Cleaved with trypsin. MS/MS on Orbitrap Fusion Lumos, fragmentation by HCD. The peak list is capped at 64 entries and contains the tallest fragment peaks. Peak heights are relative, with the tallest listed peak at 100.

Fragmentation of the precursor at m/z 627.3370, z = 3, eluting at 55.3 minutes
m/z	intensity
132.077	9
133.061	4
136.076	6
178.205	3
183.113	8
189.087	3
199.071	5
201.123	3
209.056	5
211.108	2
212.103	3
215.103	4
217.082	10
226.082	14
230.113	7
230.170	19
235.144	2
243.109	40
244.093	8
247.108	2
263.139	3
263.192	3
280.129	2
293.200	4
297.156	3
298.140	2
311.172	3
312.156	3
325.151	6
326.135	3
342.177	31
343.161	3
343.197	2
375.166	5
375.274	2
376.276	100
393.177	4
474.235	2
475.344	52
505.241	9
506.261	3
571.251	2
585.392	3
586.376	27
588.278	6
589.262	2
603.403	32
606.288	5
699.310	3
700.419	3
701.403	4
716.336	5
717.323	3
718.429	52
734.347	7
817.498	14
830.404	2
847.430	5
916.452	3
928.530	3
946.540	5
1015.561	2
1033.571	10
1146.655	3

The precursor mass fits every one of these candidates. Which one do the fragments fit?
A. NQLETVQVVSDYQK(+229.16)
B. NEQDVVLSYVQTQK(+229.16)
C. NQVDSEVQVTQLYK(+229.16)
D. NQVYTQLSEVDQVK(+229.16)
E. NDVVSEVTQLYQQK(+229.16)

NQVYTQLSEVDQVK(+229.16), listed as D. Tally of matched b and y ions: 2 for A, 2 for B, 3 for C, 14 for D and 1 for E.

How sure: firm
Peak identities:
m/z 136.076: imm(Y)
m/z 183.113: internal LS-18
m/z 189.087: internal SE-28
m/z 199.071: internal SE-18
m/z 201.123: internal LS
m/z 212.103: internal TQ-18
m/z 215.103: internal VD
m/z 217.082: internal SE
m/z 226.082: b2-17
m/z 230.113: internal TQ
m/z 230.170: tag ion
m/z 235.144: internal VY-28
m/z 243.109: b2
m/z 244.093: internal DQ
m/z 263.139: internal VY
m/z 325.151: b3-17
m/z 342.177: b3
m/z 343.161: internal VDQ
m/z 343.197: internal TQL
m/z 375.166: internal YTQ-18
m/z 376.276: y1
m/z 393.177: internal YTQ
m/z 475.344: y2
m/z 505.241: b4
m/z 506.261: internal YTQL
m/z 585.392: y3-18
m/z 586.376: y3-17
m/z 588.278: b5-18
m/z 589.262: b5-17
m/z 603.403: y3
m/z 606.288: b5
m/z 700.419: y4-18
m/z 701.403: y4-17
m/z 716.336: b6-18
m/z 717.323: b6-17
m/z 718.429: y4
m/z 734.347: b6
m/z 817.498: y5
m/z 830.404: b7-17
m/z 847.430: b7
m/z 916.452: b8-18
m/z 928.530: y6-18
m/z 946.540: y6
m/z 1015.561: y7-18
m/z 1033.571: y7
m/z 1146.655: y8